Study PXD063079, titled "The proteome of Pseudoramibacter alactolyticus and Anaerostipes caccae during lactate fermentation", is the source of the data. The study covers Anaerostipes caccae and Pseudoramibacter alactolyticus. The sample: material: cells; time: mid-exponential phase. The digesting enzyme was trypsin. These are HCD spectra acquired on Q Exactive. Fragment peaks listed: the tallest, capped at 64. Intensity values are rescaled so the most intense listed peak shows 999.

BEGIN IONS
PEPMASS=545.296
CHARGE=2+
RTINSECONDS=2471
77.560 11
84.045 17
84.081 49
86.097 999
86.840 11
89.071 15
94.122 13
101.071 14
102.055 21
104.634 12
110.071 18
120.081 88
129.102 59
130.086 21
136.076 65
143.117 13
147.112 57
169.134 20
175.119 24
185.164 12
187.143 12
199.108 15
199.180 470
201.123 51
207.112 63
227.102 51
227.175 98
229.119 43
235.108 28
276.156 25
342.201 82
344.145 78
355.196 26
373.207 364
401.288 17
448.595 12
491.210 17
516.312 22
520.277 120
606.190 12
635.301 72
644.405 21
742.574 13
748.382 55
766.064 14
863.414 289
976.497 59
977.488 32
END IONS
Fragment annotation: [(147.11, "y1"), (276.16, "y2"), (373.21, "y3"), (520.28, "y4"), (635.30, "y5"), (748.38, "y6"), (863.41, "y7"), (976.50, "y8"), (227.18, "b2"), (342.20, "b3"), (129.10, "y1-H2O"), (130.09, "y1-NH3"), (355.20, "y3-H2O"), (199.18, "a2"), (199.11, "internal PE-CO"), (201.12, "internal LD-CO"), (227.10, "internal PE"), (229.12, "internal LD"), (344.15, "internal DID"), (491.21, "internal DIDF"), (84.05, "immonium E-H2O"), (84.08, "immonium K-NH3"), (86.10, "immonium L/I"), (102.06, "immonium E"), (120.08, "immonium F")]
Proposed peptides:
1. LLDIDFPEK | 0.99
Formula: C51H80N10O16; Monoisotopic mass: 1088.5754 Da; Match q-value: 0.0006; Observed mass: 1088.577 Da; Order taken from the database: none